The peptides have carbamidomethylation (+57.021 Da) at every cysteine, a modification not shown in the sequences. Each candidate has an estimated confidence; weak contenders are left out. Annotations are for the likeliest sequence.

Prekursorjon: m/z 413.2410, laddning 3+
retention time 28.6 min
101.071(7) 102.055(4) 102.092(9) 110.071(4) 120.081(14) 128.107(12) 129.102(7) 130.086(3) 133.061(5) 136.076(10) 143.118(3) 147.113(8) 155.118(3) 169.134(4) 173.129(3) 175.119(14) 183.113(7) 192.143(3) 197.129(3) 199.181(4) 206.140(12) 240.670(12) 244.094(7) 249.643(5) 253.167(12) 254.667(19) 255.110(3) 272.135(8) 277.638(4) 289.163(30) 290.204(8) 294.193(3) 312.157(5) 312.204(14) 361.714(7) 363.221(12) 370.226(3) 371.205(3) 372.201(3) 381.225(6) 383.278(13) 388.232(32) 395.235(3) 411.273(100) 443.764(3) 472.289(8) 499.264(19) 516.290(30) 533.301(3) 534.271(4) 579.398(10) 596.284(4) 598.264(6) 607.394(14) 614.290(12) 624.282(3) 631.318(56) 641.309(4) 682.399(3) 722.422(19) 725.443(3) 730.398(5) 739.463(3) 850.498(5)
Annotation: 175.119: y1, 289.163: y2, 388.232: y3, 516.290: y4, 631.318: y5, 312.204: b2, 411.273: b3, 206.140: b3++, 254.667: b4++, 607.394: b5, 722.422: b6, 361.714: b6++, 272.135: y2-NH3, 371.205: y3-NH3, 499.264: y4-NH3, 614.290: y5-NH3, 533.301: y9-NH3++, 294.193: b2-H2O, 128.107: a1, 383.278: a3, 579.398: a5, 169.134: VP-CO internal, 197.129: VP internal, 244.094: DQ internal, 312.157: PVD internal, 101.071: imm(Q)
Top candidate: [Acetyl]-LRVPVDQVNR (confidence 99%)
Modifications: acetylation on the N-terminus; Molecular formula: C53H92N18O16; Mass error: +5.9 ppm; Intensity explained: 69%; Source protein: Potassium-transporting ATPase alpha chain 1 (ATP4A, P20648); Measured neutral mass: 1236.701 Da; Order not shown by the fragments: L1-R2

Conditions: organism=Homo sapiens. enzyme=trypsin. Fragmentation was carried out by HCD.